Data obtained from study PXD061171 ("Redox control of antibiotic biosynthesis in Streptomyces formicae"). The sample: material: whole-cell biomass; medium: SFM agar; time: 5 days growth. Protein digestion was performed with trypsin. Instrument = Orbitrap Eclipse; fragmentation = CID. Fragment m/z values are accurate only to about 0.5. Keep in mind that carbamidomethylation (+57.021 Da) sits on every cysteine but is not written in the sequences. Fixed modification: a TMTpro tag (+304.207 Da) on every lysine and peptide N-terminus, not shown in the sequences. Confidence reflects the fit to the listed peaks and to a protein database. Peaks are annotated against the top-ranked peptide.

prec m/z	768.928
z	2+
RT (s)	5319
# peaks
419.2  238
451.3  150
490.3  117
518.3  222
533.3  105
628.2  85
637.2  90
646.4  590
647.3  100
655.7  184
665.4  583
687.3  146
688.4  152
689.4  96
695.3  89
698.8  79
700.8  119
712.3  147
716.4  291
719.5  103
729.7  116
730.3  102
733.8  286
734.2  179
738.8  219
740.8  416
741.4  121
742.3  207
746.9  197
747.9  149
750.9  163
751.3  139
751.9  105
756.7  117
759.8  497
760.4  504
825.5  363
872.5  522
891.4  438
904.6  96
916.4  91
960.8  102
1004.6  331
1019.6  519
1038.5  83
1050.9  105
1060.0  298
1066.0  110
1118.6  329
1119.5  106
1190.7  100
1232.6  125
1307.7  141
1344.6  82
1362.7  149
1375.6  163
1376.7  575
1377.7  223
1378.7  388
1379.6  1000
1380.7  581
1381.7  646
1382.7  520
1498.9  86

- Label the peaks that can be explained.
  533.3 [y4]; 646.4 [y5 +L]; 872.5 [y7 +PE]; 1019.6 [y8 +F]; 1118.6 [y9 +V]; 419.2 [b1 +N]; 518.3 [b2 +V]; 665.4 [b3 +F]; 891.4 [b5 +PE]; 1004.6 [b6 +L]; 1190.7 [b7 +W]; 1362.7 [b9 +TA]; 1344.6 [b9-18]; 490.3 [a2]; 759.8 [precursor-18^2]; 1119.5 [y9 M+1]

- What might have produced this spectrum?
  NVFPELWTAR (prob. 0.99)

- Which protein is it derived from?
  Tryptophan 2,3-dioxygenase (kynA, A0A291QCN7), residues 271 to 280.

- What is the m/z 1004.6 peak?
  m/z 1004.6 is b6: the first 6 residues (NVFPEL), charge 1+.

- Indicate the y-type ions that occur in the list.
  y4, y5, y7, y8 and y9.

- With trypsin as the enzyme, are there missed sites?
  No.